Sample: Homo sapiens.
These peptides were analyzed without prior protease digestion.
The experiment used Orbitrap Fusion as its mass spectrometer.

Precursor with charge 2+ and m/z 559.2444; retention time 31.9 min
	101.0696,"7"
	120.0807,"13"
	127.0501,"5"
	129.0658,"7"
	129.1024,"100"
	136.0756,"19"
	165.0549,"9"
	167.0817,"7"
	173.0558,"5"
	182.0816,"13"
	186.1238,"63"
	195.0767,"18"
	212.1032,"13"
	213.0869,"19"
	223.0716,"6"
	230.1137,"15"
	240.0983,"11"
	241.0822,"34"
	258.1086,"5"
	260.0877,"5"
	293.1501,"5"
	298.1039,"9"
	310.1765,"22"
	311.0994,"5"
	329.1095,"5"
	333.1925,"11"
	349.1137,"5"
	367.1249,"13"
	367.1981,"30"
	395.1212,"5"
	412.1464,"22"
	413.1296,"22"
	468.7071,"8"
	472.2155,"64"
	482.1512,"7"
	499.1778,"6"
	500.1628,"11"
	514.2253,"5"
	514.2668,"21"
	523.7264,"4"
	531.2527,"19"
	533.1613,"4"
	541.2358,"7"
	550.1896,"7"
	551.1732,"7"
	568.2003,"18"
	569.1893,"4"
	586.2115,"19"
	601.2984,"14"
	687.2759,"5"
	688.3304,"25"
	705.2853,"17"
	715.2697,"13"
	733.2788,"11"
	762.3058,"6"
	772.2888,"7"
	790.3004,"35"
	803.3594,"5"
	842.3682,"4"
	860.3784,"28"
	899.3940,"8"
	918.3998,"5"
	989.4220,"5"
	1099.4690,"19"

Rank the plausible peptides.
QEGDSSFGKY
Probability: 0.99
Close rivals: -

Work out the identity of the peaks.
101.0696 a1
120.0807 imm F
136.0756 imm Y
173.0558 GD internal
182.0816 y1
186.1238 GK internal
230.1137 a2
240.0983 b2-H2O
241.0822 b2-NH3
258.1086 b2
260.0877 GDS internal
293.1501 y2-NH3
298.1039 b3-NH3
310.1765 y2
333.1925 FGK internal
367.1981 y3
412.1464 b4-H2O
413.1296 b4-NH3
468.7071 b9++
499.1778 b5-H2O
500.1628 b5-NH3
514.2668 y4
586.2115 b6-H2O
601.2984 y5
688.3304 y6
733.2788 b7-H2O
790.3004 b8-H2O
803.3594 y7
842.3682 y8-H2O
860.3784 y8
918.3998 b9-H2O
989.4220 y9

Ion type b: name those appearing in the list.
b2 and b9.

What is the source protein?
Claudin-15 (CLDN15, P56746), residues 213 to 222.

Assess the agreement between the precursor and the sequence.
Computed m/z 559.2435, giving +1.7 ppm error.